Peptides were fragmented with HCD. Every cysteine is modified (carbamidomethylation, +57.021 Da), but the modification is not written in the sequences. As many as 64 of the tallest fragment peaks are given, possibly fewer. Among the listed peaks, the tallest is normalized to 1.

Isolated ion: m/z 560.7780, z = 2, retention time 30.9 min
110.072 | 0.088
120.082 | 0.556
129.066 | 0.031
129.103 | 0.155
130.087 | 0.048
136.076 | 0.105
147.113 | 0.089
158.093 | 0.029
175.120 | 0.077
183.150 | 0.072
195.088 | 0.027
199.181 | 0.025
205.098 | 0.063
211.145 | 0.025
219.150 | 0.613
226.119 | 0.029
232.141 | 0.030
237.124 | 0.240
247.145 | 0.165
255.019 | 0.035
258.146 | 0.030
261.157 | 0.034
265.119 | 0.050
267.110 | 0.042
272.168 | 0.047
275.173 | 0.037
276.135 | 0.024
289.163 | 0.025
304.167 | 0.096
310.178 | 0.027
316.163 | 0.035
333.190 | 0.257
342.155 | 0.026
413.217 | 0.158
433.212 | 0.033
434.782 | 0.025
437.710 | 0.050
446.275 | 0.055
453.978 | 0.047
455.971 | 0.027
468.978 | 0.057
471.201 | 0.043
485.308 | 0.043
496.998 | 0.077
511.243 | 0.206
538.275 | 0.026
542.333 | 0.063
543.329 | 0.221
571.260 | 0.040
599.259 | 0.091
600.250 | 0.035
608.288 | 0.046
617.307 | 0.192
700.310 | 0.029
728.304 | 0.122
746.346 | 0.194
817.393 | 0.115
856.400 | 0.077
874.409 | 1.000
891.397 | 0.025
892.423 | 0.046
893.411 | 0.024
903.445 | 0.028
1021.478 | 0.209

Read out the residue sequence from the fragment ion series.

The precursor sits at m/z 560.7780 with charge 2+, so the neutral mass is 1119.541 Da.

Series: y; read from: C-terminus; start: water plus a proton (19.018):
y1 147.113: +128.095 = K
y3 413.217: +266.104 = a gap consistent with E + H
y5 617.307: +204.090 = a gap consistent with F + G
y6 746.346: +129.039 = E
y7 817.393: +71.047 = A
y8 874.409: +57.016 = G
y9 1021.478: +147.069 = F
The last y ion falls 99.07 short of MH+, which corresponds to V

b ions, from the N-terminus, starting at a proton (1.007):
b2 247.145: +246.138 = a gap consistent with F + V
b3 304.167: +57.022 = G

Putting the steps together: VFGAE{204.090}{266.104}K. This is not a full sequence.

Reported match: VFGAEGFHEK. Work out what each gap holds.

The gap of 204.090 is GF, calculated 204.090.
The gap of 266.104 is HE, calculated 266.102.
Total: 1119.535 Da calculated, 1119.541 Da from the precursor.

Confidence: confident
Ion assignments: 110.072 imm(H), 120.082 imm(F), 129.066 int(GA), 129.103 y1-H2O, 130.087 y1-NH3, 147.113 y1, 205.098 int(FG), 219.150 a2, 247.145 b2, 258.146 y2-H2O, 267.110 int(HE), 276.135 int(FGA), 304.167 b3, 342.155 int(GFH), 413.217 y3, 437.710 y8^2, 471.201 int(EGFH), 511.243 y9^2, 617.307 y5, 746.346 y6, 817.393 y7, 856.400 y8-H2O, 874.409 y8, 1021.478 y9